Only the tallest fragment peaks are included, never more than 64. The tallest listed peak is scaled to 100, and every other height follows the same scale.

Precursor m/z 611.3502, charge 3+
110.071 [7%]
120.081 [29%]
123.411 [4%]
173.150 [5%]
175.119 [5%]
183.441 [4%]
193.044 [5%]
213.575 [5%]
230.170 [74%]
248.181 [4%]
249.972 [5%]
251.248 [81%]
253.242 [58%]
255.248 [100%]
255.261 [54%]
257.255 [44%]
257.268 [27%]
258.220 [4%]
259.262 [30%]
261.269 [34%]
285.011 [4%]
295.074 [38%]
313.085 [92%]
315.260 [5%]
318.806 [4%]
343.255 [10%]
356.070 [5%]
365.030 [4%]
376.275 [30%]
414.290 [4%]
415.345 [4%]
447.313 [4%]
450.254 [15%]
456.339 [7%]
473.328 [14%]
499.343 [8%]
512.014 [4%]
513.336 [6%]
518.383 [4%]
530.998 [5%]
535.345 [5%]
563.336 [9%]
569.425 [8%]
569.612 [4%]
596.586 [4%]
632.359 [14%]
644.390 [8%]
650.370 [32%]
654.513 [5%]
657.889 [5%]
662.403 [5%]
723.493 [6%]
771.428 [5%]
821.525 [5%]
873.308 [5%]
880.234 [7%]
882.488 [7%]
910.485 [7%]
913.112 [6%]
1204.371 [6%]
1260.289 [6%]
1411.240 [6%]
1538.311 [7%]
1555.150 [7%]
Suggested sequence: (tmt)-GYISPYFINTAK(tmt)
Certainty: secure
Also possible: none found
Theoretical neutral mass: 1831.0286 Da; Mass error: +0.1 ppm; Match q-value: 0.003; Source protein: 60 kDa heat shock protein, mitochondrial (A0A3Q2DP15); Location: 222-233; Residues the ladder does not order: G1-Y2, P5-Y6, F7-I8, N9-T10
Interpreted peaks: [(120.081, "F immonium"), (230.170, "cleaved tag"), (376.275, "y1"), (447.313, "y2"), (450.254, "b2"), (535.345, "a3"), (563.336, "b3"), (632.359, "b4-18"), (644.390, "y4-18"), (650.370, "b4"), (662.403, "y4"), (882.488, "a6"), (910.485, "b6")]

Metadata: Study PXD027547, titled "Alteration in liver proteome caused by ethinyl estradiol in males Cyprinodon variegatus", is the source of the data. Origin (species): Cyprinodon variegatus. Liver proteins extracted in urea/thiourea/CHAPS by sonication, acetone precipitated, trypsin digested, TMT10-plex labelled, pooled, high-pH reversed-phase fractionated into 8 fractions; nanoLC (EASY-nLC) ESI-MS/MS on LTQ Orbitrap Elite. The sample: run type: fraction series; material: liver; sex: male; TMT mix: 5 ethinyl estradiol 100 ng/L pools and 5 solvent control (DMSO) pools; time: 7 days exposure. Proteins were digested with trypsin. MS used: LTQ Orbitrap Elite.